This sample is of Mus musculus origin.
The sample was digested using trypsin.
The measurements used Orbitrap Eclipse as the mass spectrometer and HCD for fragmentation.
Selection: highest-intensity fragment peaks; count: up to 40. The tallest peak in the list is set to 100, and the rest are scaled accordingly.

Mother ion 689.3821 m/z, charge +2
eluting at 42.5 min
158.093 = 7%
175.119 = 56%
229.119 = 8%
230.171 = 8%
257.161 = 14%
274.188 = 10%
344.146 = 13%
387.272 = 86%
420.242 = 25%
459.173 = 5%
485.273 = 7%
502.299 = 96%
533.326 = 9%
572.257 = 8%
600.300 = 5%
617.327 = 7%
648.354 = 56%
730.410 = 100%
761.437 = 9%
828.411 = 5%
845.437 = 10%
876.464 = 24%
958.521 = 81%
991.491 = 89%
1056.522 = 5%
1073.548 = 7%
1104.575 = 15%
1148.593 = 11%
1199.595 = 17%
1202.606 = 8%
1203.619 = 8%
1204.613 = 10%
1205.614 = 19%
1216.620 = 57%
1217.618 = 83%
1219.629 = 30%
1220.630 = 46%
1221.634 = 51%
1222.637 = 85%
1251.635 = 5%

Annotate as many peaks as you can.
175.119,y_1
274.188,y_2
387.272,y_3
502.299,y_4
617.327,y_5
730.410,y_6
845.437,y_7
958.521,y_8
420.242,b_1
533.326,b_2
648.354,b_3
761.437,b_4
876.464,b_5
991.491,b_6
1104.575,b_7
158.093,y_1-NH3
257.161,y_2-NH3
485.273,y_4-NH3
600.300,y_5-NH3
828.411,y_7-NH3
229.119,internal-LD
344.146,internal-DLD
459.173,internal-DLDD

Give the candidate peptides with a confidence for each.
[+304.2071]-DLDLDDIVR (very strong, 99%)

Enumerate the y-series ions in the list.
y1, y2, y3, y4, y5, y6, y7 and y8.

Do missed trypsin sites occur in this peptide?
It has none.

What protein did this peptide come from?
Atrial natriuretic peptide receptor 3 (Npr3, P70180), residues 236 to 244.